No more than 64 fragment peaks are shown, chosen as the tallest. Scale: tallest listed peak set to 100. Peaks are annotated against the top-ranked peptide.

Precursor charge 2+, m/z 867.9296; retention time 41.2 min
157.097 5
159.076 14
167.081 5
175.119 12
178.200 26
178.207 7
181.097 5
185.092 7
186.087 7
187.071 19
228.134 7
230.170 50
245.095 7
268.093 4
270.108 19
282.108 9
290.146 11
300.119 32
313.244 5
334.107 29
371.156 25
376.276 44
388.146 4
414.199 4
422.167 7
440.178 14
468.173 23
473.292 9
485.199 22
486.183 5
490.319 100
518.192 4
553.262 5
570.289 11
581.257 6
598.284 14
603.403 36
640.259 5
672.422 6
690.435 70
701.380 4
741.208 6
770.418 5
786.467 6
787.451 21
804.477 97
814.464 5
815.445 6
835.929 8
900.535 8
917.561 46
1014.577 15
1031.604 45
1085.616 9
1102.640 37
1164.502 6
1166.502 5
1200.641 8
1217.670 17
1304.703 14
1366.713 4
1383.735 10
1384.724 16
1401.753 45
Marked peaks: 376.276 y1 +K[TMT6plex]; 490.319 y2 +N; 603.403 y3 +I; 690.435 y4 +S; 804.477 y5 +N; 917.561 y6 +L; 1031.604 y7 +N; 1102.640 y8 +A; 1217.670 y9 +D; 1304.703 y10 +S; 1401.753 y11 +P; 701.380 y11(2+); 187.071 b2 +DA; 334.107 b3 +M[Oxidation]; 518.192 b5 +PS; 473.292 y2-NH3; 672.422 y4-H2O; 786.467 y5-H2O; 787.451 y5-NH3; 900.535 y6-NH3; 1014.577 y7-NH3; 1085.616 y8-NH3; 1200.641 y9-NH3; 1383.735 y11-H2O; 1384.724 y11-NH3; 270.108 b3-CH4SO; 640.259 b7-CH4SO; 159.076 a2; 835.929 parent-CH4SO(2+); 157.097 internal PS-CO; 167.081 internal PS-H2O; 185.092 internal PS; 186.087 internal AN; 228.134 internal NL; 245.095 internal M[Oxidation]P; 282.108 internal PSD-H2O; 300.119 internal PSD; 371.156 internal PSDA; 388.146 internal SDAN; 414.199 internal DANL; 485.199 internal PSDAN; 598.284 internal PSDANL; 230.170 whole tag
Putative IDs:
  DAM[Oxidation]PSDANLNSINK[TMT6plex] [0.99]
Modified residues: oxidation on M3 and a TMT 6/10/11-plex tag on K14 | Elemental formula: C68[13C]4H120N19[15N]O27S | Calculated monoisotopic mass: 1733.8457 Da | Matched intensity: 84% | Backbone bonds with an ion: 12 of 13 | Organism: Mus musculus

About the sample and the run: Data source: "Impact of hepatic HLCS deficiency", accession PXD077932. Material from Mus musculus was analysed. Sample details: run type: fraction series; material: liver; genotype: Hlcs floxed; time: 24 h fasted; tmt mix: eGFP-injected control and iCre-injected Hlcs liver knockout; fraction: 8. The proteins underwent trypsin digestion. Fragment spectra were generated by HCD and measured on Orbitrap Fusion Lumos.